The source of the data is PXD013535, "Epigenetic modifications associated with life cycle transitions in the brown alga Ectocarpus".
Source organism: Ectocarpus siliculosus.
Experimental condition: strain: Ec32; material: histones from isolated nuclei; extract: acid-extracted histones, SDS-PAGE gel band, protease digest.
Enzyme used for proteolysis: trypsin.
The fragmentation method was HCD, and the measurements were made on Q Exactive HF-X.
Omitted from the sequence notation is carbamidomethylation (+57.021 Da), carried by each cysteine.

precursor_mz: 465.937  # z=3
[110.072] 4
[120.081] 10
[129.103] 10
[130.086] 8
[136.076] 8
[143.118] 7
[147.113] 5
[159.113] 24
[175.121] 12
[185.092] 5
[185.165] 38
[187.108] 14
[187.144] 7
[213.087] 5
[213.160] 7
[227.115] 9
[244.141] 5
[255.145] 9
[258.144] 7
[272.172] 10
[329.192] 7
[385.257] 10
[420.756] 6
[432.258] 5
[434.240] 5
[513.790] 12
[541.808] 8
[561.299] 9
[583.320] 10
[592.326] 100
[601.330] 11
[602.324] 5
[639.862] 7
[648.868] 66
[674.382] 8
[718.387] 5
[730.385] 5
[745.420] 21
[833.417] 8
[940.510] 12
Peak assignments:
* 175.121 = y_1
* 272.172 = y_2
* 385.257 = y_3
* 601.330 = y_5
* 940.510 = y_8
* 592.326 = y_10²⁺
* 648.868 = y_11²⁺
* 213.160 = b_2
* 255.145 = y_2-NH3
* 583.320 = y_5-H2O
* 639.862 = y_11-H2O²⁺
* 185.165 = a_2
* 244.141 = int SR
Leading candidate: VLSRPLESELPR
Confidence in the match: very high
PTMs: none
Molecular formula: C61H106N18O19
Monoisotopic mass: 1394.7882 Da
Intensity explained: 56%
Backbone bonds with an ion: 7 of 11
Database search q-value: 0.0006
Protein's organism: Ectocarpus siliculosus